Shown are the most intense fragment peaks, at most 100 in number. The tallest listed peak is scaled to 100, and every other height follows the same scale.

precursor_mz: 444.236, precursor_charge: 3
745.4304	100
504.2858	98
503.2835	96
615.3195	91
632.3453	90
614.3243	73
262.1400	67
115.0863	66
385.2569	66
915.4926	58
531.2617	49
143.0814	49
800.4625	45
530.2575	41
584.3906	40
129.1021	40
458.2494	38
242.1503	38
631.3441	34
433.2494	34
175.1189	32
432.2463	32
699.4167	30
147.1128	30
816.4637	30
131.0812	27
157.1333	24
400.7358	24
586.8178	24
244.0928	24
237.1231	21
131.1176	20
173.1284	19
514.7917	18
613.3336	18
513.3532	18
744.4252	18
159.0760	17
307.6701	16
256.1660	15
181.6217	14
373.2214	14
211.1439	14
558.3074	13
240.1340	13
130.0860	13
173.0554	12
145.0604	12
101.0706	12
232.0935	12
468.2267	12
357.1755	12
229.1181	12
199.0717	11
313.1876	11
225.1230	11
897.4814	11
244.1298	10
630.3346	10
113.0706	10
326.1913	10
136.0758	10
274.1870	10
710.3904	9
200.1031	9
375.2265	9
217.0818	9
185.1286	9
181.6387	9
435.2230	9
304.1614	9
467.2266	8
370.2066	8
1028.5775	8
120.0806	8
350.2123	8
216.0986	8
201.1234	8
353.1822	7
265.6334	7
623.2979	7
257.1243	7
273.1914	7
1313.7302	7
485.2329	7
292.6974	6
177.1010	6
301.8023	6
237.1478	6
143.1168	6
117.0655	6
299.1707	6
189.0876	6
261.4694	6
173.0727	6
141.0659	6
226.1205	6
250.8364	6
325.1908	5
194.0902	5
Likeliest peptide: ASGSLDTDAKPIR (firm, 99%)
PTMs: none
Chemical formula: C55H95N17O21
Calculated monoisotopic mass: 1329.6888 Da
Intensity explained: 24%
Bonds covered: 11 of 12
Neutral mass: 1329.686 Da
Order taken from the database: P11-I12
Labelled peaks: 131.0812 (a2), 141.0659 (b2-H2O), 159.0760 (b2), 175.1189 (y1), 216.0986 (b3), 232.0935 (int SGS), 292.6974 (y5++), 350.2123 (y6++), 385.2569 (y3), 400.7358 (y7++), 458.2494 (y8++), 513.3532 (y4), 514.7917 (y9++), 558.3074 (y10++), 584.3906 (y5), 586.8178 (y11++), 630.3346 (y12++), 699.4167 (y6), 800.4625 (y7), 897.4814 (y8-H2O), 915.4926 (y8), 1028.5775 (y9)

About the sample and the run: The sample originates from Arabidopsis thaliana. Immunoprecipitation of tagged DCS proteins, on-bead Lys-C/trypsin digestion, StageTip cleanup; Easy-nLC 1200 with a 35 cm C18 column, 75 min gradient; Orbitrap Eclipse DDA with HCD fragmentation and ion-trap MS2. The proteins were cleaved with trypsin. The method of fragmentation was HCD.